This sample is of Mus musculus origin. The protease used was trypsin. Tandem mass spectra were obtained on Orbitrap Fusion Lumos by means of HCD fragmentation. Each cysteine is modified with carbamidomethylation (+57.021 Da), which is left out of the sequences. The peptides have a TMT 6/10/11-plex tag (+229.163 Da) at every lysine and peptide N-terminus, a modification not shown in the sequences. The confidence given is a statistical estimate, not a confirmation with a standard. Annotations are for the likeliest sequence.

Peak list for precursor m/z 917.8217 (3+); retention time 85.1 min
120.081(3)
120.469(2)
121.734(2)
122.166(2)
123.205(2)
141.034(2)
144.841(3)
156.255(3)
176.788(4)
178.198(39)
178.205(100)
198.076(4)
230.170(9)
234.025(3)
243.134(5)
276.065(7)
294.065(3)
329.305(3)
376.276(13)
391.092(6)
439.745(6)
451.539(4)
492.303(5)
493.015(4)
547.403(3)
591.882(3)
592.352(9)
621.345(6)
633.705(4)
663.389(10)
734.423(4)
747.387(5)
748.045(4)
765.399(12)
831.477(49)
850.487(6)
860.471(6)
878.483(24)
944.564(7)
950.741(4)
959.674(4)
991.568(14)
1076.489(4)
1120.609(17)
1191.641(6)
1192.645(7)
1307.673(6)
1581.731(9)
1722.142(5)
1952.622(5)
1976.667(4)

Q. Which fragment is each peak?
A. tag ion (230.170), internal LE (243.134), internal DC (276.065), y1+ (376.276), internal DCD (391.092), b2+ (492.303), y3+ (592.352), b3+ (621.345), y4+ (663.389), y5+ (734.423), b5-H2O+ (747.387), b5+ (765.399), y6+ (831.477), a6+ (850.487), b6-H2O+ (860.471), b6+ (878.483), y7+ (944.564), b7+ (991.568), b8+ (1120.609), b9+ (1191.641), b9+ 13C (1192.645), b12+ (1581.731)

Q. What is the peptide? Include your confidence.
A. VYEGSILEADCDILIPAASEK
Estimated confidence: near certain

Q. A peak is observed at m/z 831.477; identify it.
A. m/z 831.477 is identified as y6+, representing the last 6 residues (PAASEK), charge 1+.

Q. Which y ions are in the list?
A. y1, y3, y4, y5, y6 and y7.